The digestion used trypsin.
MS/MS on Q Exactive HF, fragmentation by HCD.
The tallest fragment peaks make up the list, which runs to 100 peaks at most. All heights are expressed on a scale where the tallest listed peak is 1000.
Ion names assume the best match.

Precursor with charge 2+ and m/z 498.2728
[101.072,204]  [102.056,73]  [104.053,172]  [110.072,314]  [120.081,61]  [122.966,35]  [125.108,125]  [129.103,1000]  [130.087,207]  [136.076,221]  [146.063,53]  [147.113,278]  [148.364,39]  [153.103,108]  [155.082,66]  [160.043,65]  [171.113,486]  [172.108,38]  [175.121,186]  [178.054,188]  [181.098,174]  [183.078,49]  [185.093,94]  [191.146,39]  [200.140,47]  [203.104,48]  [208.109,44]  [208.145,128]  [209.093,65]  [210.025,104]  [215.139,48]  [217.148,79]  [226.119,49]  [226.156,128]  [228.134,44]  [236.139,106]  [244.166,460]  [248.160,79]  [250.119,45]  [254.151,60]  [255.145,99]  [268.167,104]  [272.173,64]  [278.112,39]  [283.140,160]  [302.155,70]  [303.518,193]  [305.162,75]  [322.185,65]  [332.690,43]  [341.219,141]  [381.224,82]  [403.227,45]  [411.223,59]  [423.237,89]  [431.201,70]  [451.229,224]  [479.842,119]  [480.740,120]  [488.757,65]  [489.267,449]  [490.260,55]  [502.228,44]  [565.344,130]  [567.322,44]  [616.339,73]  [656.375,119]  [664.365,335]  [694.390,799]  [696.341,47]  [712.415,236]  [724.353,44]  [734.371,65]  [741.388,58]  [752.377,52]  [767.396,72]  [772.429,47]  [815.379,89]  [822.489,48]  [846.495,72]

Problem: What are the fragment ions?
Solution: 102.056 [immonium E], 104.053 [immonium M], 110.072 [immonium H], 129.103 [y1-H2O], 130.087 [y1-NH3], 146.063 [a1], 147.113 [y1], 226.156 [y2-H2O], 244.166 [y2], 302.155 [b2], 381.224 [y3], 403.227 [y7-NH3^2], 431.201 [b3], 451.229 [internal EAIH], 489.267 [parent-H2O^2], 502.228 [b4], 565.344 [y5], 694.390 [y6], 734.371 [b6-H2O], 752.377 [b6], 822.489 [y7]

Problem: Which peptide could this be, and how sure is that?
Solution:
1) [Acetyl]-MKEAIHPK [0.99]